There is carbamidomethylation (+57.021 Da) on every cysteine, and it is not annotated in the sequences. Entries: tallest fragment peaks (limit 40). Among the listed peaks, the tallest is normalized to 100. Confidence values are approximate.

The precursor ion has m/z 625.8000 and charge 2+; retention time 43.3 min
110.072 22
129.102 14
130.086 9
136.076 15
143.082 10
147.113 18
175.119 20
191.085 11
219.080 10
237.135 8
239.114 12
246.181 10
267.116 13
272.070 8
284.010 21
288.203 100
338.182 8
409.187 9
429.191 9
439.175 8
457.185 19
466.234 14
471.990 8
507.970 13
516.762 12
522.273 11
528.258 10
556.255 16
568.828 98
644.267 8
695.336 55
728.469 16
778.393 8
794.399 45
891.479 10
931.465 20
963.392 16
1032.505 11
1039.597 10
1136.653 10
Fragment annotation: [(175.119, "y(1) +R"), (288.203, "y(2) +L"), (695.336, "y(5) +YED"), (794.399, "y(6) +V"), (931.465, "y(7) +H"), (466.234, "y(7)^2+"), (1032.505, "y(8) +T"), (516.762, "y(8)^2+"), (219.080, "b(2) +SM"), (457.185, "b(4) +TH"), (556.255, "b(5) +V"), (963.392, "b(8) +YED"), (439.175, "b(4)-18"), (191.085, "a(2)"), (429.191, "a(4)"), (528.258, "a(5)"), (237.135, "int. HV"), (239.114, "int. TH"), (338.182, "int. THV"), (110.072, "H immonium"), (136.076, "Y immonium")]
Leading candidate: SMTHVYEDLR
Estimated probability: 90%
Could also be: nothing close
Calculated mass: 1249.5761 Da
Bonds covered: 6 of 9
Source protein: E3 ubiquitin-protein ligase ZNRF4 (ZNRF4, Q8WWF5)
Taxon: Homo sapiens

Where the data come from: Organism of origin: Homo sapiens. Acquired with HCD fragmentation.